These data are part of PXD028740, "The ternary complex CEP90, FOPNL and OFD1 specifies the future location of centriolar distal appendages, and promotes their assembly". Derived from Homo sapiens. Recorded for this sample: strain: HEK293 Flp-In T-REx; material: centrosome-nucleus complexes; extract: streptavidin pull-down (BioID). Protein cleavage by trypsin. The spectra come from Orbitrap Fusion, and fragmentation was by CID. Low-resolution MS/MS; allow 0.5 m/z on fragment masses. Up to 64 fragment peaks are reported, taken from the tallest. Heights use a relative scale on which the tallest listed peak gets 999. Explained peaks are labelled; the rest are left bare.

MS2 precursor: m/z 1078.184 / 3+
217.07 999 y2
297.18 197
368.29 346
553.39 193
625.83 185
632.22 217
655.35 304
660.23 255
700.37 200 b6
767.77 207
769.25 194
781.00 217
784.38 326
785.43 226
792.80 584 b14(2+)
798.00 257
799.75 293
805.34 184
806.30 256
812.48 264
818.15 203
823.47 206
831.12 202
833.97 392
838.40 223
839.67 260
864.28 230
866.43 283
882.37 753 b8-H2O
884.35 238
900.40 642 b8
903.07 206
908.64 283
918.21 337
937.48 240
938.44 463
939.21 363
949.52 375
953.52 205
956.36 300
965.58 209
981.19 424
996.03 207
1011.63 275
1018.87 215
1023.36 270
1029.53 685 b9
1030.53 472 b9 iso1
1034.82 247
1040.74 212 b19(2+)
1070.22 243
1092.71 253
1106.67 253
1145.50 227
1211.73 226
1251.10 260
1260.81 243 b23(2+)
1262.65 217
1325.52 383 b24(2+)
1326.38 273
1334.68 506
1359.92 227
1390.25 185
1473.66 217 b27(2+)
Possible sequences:
* EKQQDATVEPETEVVGPELPDDLEPQAAPT (prob. 90%)
PTMs: none
Theoretical neutral mass: 3231.5307 Da
Explained intensity: 28%
Bonds covered: 9 of 29
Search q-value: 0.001
Protein: DNA-directed RNA polymerase I subunit RPA34 (POLR1G, O15446)
Residues: 390-419
Taxon: Homo sapiens
Neutral mass: 3231.530 Da
Stretches of unproven order: E1-A6, T7-V8, P10-V14, V15-L19, P20-L23, P25-A27, P29-T30